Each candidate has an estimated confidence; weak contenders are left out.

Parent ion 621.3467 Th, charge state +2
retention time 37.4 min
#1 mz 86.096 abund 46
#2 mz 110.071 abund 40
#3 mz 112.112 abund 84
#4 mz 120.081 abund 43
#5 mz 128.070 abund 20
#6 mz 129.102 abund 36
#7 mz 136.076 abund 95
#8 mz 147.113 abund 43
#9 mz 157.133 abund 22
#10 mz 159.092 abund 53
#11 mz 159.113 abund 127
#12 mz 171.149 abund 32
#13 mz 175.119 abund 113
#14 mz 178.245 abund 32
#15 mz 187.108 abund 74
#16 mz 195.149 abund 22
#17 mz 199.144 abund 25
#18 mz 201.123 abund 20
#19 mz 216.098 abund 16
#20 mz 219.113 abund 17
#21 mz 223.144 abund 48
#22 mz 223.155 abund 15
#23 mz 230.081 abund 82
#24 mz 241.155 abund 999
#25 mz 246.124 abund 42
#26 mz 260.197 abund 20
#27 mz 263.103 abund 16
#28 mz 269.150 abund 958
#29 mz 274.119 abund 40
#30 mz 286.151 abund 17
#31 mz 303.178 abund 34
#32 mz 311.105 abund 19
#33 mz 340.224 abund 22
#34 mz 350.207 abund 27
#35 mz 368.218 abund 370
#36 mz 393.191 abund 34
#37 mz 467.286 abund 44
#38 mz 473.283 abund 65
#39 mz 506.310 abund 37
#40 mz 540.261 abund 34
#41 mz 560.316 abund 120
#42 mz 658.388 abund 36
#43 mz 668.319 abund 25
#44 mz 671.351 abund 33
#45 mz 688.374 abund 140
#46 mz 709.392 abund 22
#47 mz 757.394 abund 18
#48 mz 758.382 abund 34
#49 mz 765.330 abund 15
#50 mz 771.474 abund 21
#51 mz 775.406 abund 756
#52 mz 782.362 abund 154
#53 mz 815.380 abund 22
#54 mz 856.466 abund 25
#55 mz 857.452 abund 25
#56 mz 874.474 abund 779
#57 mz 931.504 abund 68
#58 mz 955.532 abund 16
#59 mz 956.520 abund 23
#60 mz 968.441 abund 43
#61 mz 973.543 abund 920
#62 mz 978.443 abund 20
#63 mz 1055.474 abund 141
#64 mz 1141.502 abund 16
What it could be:
#1 [Delta:H(2)C(2)]-EIVVSQSGIQR (confidence 85%)
#2 something else (confidence 15%)
Calculated mass: 1240.6776 Da
Backbone bonds with an ion: 8 of 10
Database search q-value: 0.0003
Observed mass: 1240.679 Da
Order not fixed by the main ion series: E1-I2, G8-I9
Explained peaks:
86.096 → immonium L/I
128.070 → a1
159.113 → internal VS-CO
171.149 → internal VV-CO
175.119 → y1
187.108 → internal VS
199.144 → internal VV
216.098 → internal SQ
241.155 → a2
269.150 → b2
286.151 → y2-NH3
303.178 → y2
340.224 → a3
350.207 → b3-H2O
368.218 → b3
467.286 → b4
473.283 → y4
560.316 → y5
671.351 → y6-NH3
688.374 → y6
757.394 → y7-H2O
758.382 → y7-NH3
775.406 → y7
856.466 → y8-H2O
857.452 → y8-NH3
874.474 → y8
955.532 → y9-H2O
956.520 → y9-NH3
973.543 → y9

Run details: Sample organism: Prevotella intermedia ATCC 25611 = DSM 20706. Recorded for this sample: strain: ATCC 25611. Digestion: trypsin. Acquisition instrument: Orbitrap Fusion Lumos.